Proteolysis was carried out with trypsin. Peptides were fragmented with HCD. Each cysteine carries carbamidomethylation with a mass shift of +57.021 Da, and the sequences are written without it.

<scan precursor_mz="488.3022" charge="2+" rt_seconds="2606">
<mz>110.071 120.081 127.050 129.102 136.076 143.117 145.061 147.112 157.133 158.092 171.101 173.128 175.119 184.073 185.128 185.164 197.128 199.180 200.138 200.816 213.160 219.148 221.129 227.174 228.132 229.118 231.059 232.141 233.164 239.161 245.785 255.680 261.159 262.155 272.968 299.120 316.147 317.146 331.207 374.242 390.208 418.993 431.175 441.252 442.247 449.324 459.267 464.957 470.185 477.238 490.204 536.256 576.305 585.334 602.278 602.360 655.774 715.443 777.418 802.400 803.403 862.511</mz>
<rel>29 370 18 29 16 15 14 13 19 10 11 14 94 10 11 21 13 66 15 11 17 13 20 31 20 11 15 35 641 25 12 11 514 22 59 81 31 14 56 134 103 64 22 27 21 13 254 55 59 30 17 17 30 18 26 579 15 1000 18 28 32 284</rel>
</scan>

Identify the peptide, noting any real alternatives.
IFLLVQSR (99%)

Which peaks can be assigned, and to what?
* 120.081 = F immonium
* 158.092 = y(1)-NH3
* 175.119 = y(1)
* 185.164 = internal LV-CO
* 199.180 = internal LL-CO
* 200.138 = internal VQ-CO
* 213.160 = internal LV
* 227.174 = internal LL
* 228.132 = internal VQ
* 233.164 = a(2)
* 261.159 = b(2)
* 374.242 = b(3)
* 390.208 = y(3)
* 585.334 = y(5)-NH3
* 602.360 = y(5)
* 715.443 = y(6)
* 862.511 = y(7)

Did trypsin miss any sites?
None.